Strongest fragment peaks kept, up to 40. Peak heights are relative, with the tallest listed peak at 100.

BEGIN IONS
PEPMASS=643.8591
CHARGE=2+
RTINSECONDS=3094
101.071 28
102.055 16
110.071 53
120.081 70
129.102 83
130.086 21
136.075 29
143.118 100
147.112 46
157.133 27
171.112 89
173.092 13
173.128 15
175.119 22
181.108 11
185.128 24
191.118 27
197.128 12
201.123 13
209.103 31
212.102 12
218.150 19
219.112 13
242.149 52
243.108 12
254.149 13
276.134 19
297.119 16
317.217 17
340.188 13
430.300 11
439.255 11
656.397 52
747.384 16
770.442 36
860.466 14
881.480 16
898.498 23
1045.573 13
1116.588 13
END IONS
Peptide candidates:
  GIAFQNPEIVAK (very high)
Error: +0.5 ppm
Matched intensity: 76%
Bonds covered: 9 of 11
Precursor neutral mass: 1285.704 Da
Order not shown by the fragments: G1-I2, P7-E8
Explained peaks:
147.112: y1 +K
218.150: y2 +A
317.217: y3 +V
430.300: y4 +I
656.397: y6 +PE
770.442: y7 +N
898.498: y8 +Q
1045.573: y9 +F
171.112: b2 +GI
242.149: b3 +A
129.102: y1-H2O
130.086: y1-NH3
201.123: y2-NH3
143.118: a2
157.133: internal IA-CO
185.128: internal IA
191.118: internal AF-CO
212.102: internal NP
219.112: internal AF
243.108: internal QN
276.134: internal FQ
340.188: internal PEI
439.255: internal PEIV
101.071: immonium Q
102.055: immonium E
120.081: immonium F

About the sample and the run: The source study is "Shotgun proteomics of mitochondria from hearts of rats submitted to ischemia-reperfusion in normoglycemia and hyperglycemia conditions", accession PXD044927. The sample under study is from Rattus norvegicus. Enzyme: trypsin. The measurements were made on Q Exactive HF.